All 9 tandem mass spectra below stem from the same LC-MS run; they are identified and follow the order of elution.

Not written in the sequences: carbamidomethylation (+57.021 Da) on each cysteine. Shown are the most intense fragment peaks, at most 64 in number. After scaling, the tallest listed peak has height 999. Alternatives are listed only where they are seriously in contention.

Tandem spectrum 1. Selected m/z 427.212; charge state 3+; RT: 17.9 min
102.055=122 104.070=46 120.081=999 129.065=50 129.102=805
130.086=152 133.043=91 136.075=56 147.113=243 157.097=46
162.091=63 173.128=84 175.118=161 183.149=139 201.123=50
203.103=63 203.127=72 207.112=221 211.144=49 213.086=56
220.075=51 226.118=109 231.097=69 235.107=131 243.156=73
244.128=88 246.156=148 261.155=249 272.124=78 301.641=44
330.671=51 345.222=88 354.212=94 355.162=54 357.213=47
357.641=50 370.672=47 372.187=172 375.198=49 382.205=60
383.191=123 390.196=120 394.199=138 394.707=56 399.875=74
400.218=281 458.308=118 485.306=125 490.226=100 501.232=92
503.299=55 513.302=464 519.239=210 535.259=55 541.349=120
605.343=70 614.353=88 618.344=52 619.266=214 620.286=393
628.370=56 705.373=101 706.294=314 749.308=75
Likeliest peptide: KVGDIM(+15.99)TEENK - 99%
Elemental formula: C52H90N14O21S; Bonds covered: 7 of 10
Annotation:
Imm-E: 102.055
y(1)-H2O+: 129.102
y(1)-NH3+: 130.086
y(1)+: 147.113
b(2)-NH3+: 211.144
y(2)-NH3+: 244.128
y(2)+: 261.155
int VGD: 272.124
y(5)-H2O++: 301.641
b(6)++: 330.671
y(3)-H2O+: 372.187
b(4)-H2O+: 382.205
b(4)-NH3+: 383.191
y(3)+: 390.196
b(4)+: 400.218
a(5)+: 485.306
y(4)-H2O+: 501.232
b(5)+: 513.302
y(4)+: 519.239
y(5)+: 620.286
y(6)-H2O+: 749.308

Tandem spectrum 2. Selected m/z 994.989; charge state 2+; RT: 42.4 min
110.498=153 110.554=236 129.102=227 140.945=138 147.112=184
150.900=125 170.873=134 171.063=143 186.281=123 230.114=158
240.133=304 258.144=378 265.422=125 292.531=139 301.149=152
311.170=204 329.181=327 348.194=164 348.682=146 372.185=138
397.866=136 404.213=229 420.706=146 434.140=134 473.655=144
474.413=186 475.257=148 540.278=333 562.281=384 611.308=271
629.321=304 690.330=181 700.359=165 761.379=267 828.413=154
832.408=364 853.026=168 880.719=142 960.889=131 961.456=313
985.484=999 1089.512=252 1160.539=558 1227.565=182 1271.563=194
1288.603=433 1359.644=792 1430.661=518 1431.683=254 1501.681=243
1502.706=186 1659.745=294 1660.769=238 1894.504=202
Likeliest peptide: EKASAAAAQAQEAAQSAQEK via the M+1 peak - 99%
Elemental formula: C80H134N26O33; Bonds covered: 15 of 19
Annotation:
y(1)-H2O+: 129.102
y(1)+: 147.112
int ASA: 230.114
b(2)-H2O+: 240.133
b(2)+: 258.144
int ASAA: 301.149
b(3)-H2O+: 311.170
b(3)+: 329.181
y(3)+: 404.213
y(4)+: 475.257
b(6)-H2O+: 540.278
y(5)+: 562.281
b(7)-H2O+: 611.308
b(7)+: 629.321
y(6)+: 690.330
b(8)+: 700.359
y(7)+: 761.379
b(9)+: 828.413
y(8)+: 832.408
y(9)+: 961.456
precursor-H2O++: 985.484
y(10)+: 1089.512
y(11)+: 1160.539
y(12)-NH3+: 1271.563
y(12)+: 1288.603
y(13)+: 1359.644
y(14)+: 1430.661

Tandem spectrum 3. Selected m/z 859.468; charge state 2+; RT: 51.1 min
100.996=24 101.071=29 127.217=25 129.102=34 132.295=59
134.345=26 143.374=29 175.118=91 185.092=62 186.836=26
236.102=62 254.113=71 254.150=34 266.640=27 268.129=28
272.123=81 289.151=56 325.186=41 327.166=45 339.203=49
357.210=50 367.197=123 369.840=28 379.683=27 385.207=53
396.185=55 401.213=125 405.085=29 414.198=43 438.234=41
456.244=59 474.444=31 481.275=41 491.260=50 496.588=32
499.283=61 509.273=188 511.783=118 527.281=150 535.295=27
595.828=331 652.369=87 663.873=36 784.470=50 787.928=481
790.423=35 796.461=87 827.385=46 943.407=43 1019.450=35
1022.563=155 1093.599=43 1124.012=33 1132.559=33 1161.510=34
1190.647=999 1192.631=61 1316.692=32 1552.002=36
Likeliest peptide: AAPSSLPAPEPAKVPER via the M+1 peak - 99%
Elemental formula: C76H125N21O24; Bonds covered: 9 of 16
Annotation:
y(1)+: 175.118
int PS: 185.092
int PSS-H2O: 254.113
int PSS: 272.123
b(4)+: 327.166
int PSSL: 385.207
b(5)-H2O+: 396.185
y(3)+: 401.213
b(5)+: 414.198
a(6)+: 499.283
b(6)-H2O+: 509.273
y(9)++: 511.783
b(6)+: 527.281
y(11)++: 595.828
y(12)++: 652.369
y(15)++: 787.928
y(7)+: 796.461
y(9)+: 1022.563
y(10)+: 1093.599
y(11)+: 1190.647

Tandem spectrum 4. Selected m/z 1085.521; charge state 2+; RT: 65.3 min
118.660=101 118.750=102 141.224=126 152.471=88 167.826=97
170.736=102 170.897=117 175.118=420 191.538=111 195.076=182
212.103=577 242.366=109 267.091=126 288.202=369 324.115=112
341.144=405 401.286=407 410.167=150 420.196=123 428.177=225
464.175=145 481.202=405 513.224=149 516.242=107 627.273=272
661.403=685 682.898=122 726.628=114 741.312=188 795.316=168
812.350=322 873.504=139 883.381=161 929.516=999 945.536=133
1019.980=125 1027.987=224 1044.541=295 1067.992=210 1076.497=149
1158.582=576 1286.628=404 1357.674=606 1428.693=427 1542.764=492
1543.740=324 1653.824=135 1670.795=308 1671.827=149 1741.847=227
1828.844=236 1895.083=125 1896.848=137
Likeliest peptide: NPESAQNAAQNDGPNPYLLR via the M+1 peak - 99%
Elemental formula: C91H141N29O33; Bonds covered: 16 of 19
Annotation:
y(1)+: 175.118
b(2)-NH3+: 195.076
b(2)+: 212.103
y(2)+: 288.202
b(3)-NH3+: 324.115
b(3)+: 341.144
y(3)+: 401.286
b(4)-H2O+: 410.167
b(4)+: 428.177
b(5)-H2O+: 481.202
int PESAQ: 513.224
b(6)+: 627.273
y(5)+: 661.403
b(7)+: 741.312
b(8)-NH3+: 795.316
b(8)+: 812.350
b(9)+: 883.381
y(8)+: 929.516
y(19)++: 1027.987
y(9)+: 1044.541
precursor-NH3++: 1076.497
y(10)+: 1158.582
y(11)+: 1286.628
y(12)+: 1357.674
y(14)+: 1542.764
y(15)+: 1670.795
y(16)+: 1741.847

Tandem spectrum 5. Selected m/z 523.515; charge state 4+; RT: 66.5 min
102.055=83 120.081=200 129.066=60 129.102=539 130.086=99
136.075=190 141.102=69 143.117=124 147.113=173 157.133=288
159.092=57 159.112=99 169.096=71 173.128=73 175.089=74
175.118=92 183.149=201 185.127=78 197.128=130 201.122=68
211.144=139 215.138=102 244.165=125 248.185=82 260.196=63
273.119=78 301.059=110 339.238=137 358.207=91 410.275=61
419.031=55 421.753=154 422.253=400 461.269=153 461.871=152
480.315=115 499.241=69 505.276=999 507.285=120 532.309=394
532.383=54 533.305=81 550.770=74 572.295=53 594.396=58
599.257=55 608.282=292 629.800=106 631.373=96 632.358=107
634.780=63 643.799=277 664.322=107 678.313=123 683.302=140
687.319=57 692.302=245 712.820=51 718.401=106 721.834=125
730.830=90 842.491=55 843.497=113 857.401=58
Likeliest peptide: AIKPIANPAADDASSVASNIK and a calcium ion in place of two protons (+37.947 Da), position not fixed by the fragments - 90%
Annotation:
y(1)-H2O+: 129.102
y(1)-NH3+: 130.086
y(1)+: 147.113
a(2)+: 157.133
b(2)+: 185.127
b(4)-NH3++: 197.128
y(2)+: 260.196
int ASN: 273.119
int IKP: 339.238
b(4)+: 410.275
y(4)+: 461.269
y(5)+: 532.309
b(11)++: 550.770
b(6)+: 594.396
y(12)-H2O++: 599.257
b(12)++: 608.282
y(6)+: 631.373
y(13)-H2O++: 634.780
b(13)++: 643.799
b(14)-H2O++: 678.313
y(14)-H2O++: 683.302
b(14)++: 687.319
y(14)++: 692.302
y(7)+: 718.401
b(15)-H2O++: 721.834
b(15)++: 730.830

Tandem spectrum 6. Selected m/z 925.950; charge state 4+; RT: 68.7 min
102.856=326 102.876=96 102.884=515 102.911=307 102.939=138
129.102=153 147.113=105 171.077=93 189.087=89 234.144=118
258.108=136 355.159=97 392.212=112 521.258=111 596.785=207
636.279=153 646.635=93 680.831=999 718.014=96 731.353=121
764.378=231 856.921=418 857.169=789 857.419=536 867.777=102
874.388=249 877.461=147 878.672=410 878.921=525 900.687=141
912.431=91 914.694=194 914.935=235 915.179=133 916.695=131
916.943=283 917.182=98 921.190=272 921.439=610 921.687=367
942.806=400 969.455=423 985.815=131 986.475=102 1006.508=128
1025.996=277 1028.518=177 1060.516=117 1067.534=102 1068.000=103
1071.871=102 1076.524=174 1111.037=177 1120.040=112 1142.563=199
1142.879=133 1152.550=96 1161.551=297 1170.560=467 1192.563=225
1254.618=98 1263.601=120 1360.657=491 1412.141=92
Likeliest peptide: TSSPDEKEPEVIRPQEDITSTPAGEEIKDEASSK via the M+1 peak - 99%
Elemental formula: C154H251N41O64; Bonds covered: 21 of 33
Annotation:
y(1)-H2O+: 129.102
y(1)+: 147.113
b(2)-H2O+: 171.077
b(2)+: 189.087
y(2)+: 234.144
b(3)-H2O+: 258.108
b(4)-H2O+: 355.159
y(4)+: 392.212
y(5)+: 521.258
y(11)++: 596.785
y(6)+: 636.279
b(17)+++: 646.635
y(13)++: 680.831
b(19)+++: 718.014
y(14)++: 731.353
y(7)+: 764.378
y(31)++++: 856.921
y(31)++++ M+1: 857.169
y(31)++++ M+2: 857.419
b(8)+: 874.388
y(8)+: 877.461
y(32)++++: 878.672
y(32)++++ M+1: 878.921
precursor-H2O++++: 921.190
precursor-NH3++++: 921.439
precursor-NH3++++ M+1: 921.687
y(26)+++: 942.806
b(17)++: 969.455
y(27)+++: 985.815
y(9)+: 1006.508
b(18)++: 1025.996
y(28)+++: 1028.518
b(29)+++: 1060.516
b(19)-H2O++: 1067.534
y(20)++: 1068.000
b(19)++: 1076.524
b(20)-H2O++: 1111.037
b(20)++: 1120.040
b(21)-H2O++: 1161.551
b(21)++: 1170.560
y(11)+: 1192.563
b(23)++: 1254.618
y(12)+: 1263.601
y(13)+: 1360.657
b(26)++: 1412.141

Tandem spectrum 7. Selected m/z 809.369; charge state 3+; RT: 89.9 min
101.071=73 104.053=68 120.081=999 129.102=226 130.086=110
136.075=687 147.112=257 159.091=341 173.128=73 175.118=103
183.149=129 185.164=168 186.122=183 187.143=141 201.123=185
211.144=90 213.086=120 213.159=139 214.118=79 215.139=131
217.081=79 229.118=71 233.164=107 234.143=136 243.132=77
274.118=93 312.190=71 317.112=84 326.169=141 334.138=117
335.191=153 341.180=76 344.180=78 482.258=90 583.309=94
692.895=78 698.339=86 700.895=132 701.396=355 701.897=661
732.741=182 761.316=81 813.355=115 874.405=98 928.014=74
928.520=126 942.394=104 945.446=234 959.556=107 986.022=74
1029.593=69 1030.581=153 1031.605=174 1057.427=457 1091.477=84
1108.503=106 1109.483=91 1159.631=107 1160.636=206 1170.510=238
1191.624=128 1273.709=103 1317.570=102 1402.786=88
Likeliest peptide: NVGAGM(+15.99)TGGLAYFLDEDDTFTSK via the M+1 peak - 99%
Elemental formula: C105H157N25O39S; Bonds covered: 15 of 22
Annotation:
Imm-M: 104.053
Imm-F: 120.081
y(1)-H2O+: 129.102
y(1)-NH3+: 130.086
Imm-Y: 136.075
y(1)+: 147.112
a(2)+: 186.122
int LD-CO: 201.123
b(2)+: 214.118
int DT: 217.081
int LD: 229.118
y(2)+: 234.143
y(3)+: 335.191
y(4)+: 482.258
y(5)+: 583.309
y(6)+: 698.339
b(9)+: 761.316
y(7)+: 813.355
b(10)+: 874.405
y(8)+: 942.394
b(11)+: 945.446
y(9)+: 1057.427
b(12)-NH3+: 1091.477
b(12)+: 1108.503
y(10)+: 1170.510
y(11)+: 1317.570

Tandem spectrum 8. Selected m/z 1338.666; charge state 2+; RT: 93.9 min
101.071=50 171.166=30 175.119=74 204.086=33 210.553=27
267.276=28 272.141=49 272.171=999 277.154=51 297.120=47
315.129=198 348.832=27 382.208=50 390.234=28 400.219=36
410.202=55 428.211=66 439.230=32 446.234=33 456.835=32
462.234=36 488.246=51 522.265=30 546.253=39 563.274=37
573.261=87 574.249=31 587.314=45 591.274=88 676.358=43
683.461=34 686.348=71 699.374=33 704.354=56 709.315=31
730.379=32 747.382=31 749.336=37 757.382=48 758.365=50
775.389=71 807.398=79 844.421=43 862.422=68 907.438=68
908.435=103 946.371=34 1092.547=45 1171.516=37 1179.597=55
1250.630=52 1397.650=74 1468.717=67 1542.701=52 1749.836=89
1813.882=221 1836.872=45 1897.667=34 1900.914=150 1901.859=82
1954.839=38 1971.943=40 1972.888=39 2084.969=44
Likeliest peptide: EGQIYLASPFTAM(+15.99)ASALTGYVTDPR via the M+1 peak - 90%
Elemental formula: C119H183N29O39S; Bonds covered: 16 of 24
Annotation:
Imm-Q: 101.071
y(1)+: 175.119
y(2)+: 272.171
int IY: 277.154
b(3)-H2O+: 297.120
b(3)+: 315.129
a(4)+: 400.219
b(4)-H2O+: 410.202
b(4)+: 428.211
int GQIY: 462.234
y(4)+: 488.246
b(5)-H2O+: 573.261
b(5)-NH3+: 574.249
y(5)+: 587.314
b(5)+: 591.274
b(6)-H2O+: 686.348
b(6)+: 704.354
b(7)-H2O+: 757.382
b(7)-NH3+: 758.365
b(7)+: 775.389
y(7)+: 807.398
b(8)-H2O+: 844.421
b(8)+: 862.422
y(17)++: 907.438
y(8)+: 908.435
y(11)+: 1179.597
y(12)+: 1250.630
y(13)+: 1397.650
y(14)+: 1468.717
b(17)-H2O+: 1749.836
y(17)+: 1813.882
y(18)+: 1900.914
y(19)+: 1971.943

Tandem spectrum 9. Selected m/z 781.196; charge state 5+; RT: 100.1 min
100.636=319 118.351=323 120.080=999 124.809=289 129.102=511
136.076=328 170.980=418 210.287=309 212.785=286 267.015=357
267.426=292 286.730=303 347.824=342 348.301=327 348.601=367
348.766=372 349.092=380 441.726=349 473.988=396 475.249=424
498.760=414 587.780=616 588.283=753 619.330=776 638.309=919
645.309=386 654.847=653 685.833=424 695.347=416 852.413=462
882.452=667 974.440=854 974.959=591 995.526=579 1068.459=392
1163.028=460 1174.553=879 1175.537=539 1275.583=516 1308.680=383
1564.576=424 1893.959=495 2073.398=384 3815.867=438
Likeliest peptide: IGHFVEAQILEAIGVDFIDESEVLTPADDQHHINK via the M+2 peak - 90%
Elemental formula: C174H267N45O57; Bonds covered: 9 of 34
Annotation:
Imm-F: 120.080
y(1)-H2O+: 129.102
b(8)++: 441.726
int VDFI: 475.249
y(10)++: 587.780
y(10)++ M+1: 588.283
b(11)++: 619.330
y(11)++: 638.309
b(12)++: 654.847
y(12)-H2O++: 685.833
y(15)++: 852.413
b(8)+: 882.452
y(17)++: 974.440
b(9)+: 995.526
y(10)+: 1174.553
y(11)+: 1275.583
b(12)+: 1308.680
y(34)++: 1893.959

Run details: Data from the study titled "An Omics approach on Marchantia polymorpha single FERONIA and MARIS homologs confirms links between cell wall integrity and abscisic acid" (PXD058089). The sample comes from Marchantia polymorpha. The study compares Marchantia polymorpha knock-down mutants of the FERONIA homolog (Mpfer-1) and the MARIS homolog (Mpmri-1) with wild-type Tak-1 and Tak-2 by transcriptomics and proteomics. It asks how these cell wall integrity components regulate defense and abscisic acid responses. Recorded for this sample: run type: fraction series; material: thallus with rhizoids; pooled conditions: Tak-1, Tak-2, Mpfer-1, Mpmri-1; extract: strong cation exchange fractionation; fraction: SCX fraction 6. Protease: trypsin. For these measurements the instrument was Q Exactive Plus and fragmentation was done by HCD.